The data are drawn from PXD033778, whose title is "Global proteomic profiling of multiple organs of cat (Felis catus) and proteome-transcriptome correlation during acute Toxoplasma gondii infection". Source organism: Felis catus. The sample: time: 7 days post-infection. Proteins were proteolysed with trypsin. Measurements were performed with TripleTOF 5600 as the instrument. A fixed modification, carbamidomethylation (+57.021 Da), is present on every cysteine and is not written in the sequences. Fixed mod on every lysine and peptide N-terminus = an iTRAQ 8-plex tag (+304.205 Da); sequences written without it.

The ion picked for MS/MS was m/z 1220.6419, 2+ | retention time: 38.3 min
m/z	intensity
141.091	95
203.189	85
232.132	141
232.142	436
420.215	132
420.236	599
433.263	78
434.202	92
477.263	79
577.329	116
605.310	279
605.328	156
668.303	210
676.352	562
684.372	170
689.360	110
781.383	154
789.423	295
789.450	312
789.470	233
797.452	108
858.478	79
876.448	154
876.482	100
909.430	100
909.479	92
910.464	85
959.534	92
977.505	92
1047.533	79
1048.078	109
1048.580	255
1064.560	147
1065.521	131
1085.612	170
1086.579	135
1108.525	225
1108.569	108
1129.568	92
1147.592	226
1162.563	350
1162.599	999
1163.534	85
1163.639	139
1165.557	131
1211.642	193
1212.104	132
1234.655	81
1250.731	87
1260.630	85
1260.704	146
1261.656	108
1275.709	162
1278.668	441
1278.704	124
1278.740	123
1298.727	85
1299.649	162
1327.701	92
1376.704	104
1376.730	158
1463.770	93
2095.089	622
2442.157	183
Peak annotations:
232.14 y2
434.20 y4
668.30 y6
781.38 y7
909.43 y8
1065.52 y10
1162.60 y11
1376.73 y13
1463.77 y14
420.24 b1
477.26 b2
605.33 b3
676.35 b4
789.45 b5
876.48 b6
977.51 b7
1064.56 b8
1278.67 b10
909.48 y18-H2O^2
858.48 b6-H2O
959.53 b7-H2O
1047.53 b8-NH3
1147.59 b9-H2O
1260.70 b10-H2O
1261.66 b10-NH3
577.33 a3
1211.64 precursor-H2O^2
1212.10 precursor-NH3^2
Top hit: DGQAISTSTLPGVQISFSDGR
Probability: 99%
Calculated mass: 2439.2548 Da; Precursor error: +5.9 ppm; Intensity explained: 52%; Backbone bonds with an ion: 15 of 20; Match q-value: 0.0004; Protein match: Titin (TTN, A0ABI8A553); Protein's organism: Felis catus; Precursor neutral mass: 2439.269 Da; Residues the ladder does not order: T9-L10, G12-V13, S16-F17, S18-D19, G20-R21